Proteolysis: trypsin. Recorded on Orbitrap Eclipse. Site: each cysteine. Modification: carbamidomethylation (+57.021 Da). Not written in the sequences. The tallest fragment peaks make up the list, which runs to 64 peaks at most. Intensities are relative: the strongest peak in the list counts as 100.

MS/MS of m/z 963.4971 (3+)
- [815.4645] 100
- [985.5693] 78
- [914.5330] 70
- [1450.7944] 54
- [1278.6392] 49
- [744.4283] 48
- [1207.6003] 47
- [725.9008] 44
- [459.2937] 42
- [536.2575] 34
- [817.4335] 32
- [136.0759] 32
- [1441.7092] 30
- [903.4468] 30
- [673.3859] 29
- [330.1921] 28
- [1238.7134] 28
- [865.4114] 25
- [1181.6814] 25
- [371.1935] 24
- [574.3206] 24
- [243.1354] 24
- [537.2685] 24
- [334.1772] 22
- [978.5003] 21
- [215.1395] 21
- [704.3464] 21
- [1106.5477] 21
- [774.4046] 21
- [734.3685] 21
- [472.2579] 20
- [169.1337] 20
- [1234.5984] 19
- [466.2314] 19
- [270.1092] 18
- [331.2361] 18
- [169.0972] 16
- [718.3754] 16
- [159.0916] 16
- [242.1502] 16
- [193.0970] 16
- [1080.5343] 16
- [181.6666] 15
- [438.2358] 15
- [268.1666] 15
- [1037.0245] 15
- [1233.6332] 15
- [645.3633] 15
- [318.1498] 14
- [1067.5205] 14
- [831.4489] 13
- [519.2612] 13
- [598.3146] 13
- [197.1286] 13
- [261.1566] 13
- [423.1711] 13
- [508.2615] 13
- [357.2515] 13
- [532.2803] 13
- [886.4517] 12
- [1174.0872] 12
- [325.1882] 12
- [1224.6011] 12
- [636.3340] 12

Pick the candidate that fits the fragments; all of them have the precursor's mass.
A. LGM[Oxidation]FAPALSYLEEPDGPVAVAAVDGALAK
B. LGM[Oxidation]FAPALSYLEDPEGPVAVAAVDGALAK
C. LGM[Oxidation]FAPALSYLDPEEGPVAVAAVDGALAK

(A)
The counts of b and y ions that match are 17 for A, 15 for B and 15 for C.

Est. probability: 99%
Peaks accounted for: 136.0759 immonium Y | 169.0972 int(AP) | 169.1337 int(PV-CO) | 197.1286 int(PV) | 215.1395 int(LE-CO) | 242.1502 int(AVA) | 243.1354 int(LE) | 268.1666 int(PVA) | 270.1092 int(PDG) | 318.1498 b3+ | 325.1882 int(GPVA) | 331.2361 y3+ | 423.1711 int(GM[Oxidation]FA) | 459.2937 y5+ | 466.2314 int(PDGPV) | 472.2579 b5-CH4SO+ | 508.2615 a5+ | 532.2803 int(PALSY) | 536.2575 b5+ | 537.2685 int(PDGPVA) | 574.3206 y6+ | 645.3633 int(PALSYL) | 673.3859 y7+ | 704.3464 b7+ | 725.9008 y16++ | 744.4283 y8+ | 815.4645 y9+ | 817.4335 b8+ | 886.4517 b9-H2O+ | 914.5330 y10+ | 985.5693 y11+ | 1067.5205 b10+ | 1181.6814 y13+ | 1238.7134 y14+ | 1450.7944 y16+
Looks chimeric with: GYLANQENVMNPATWSGTGVVASHMTATEITNELNK/4 at m/z 962.96, with 261.1566 y2+ | 334.1772 b3+ | 519.2612 b5+ | 718.3754 y6+ | 1233.6332 y11+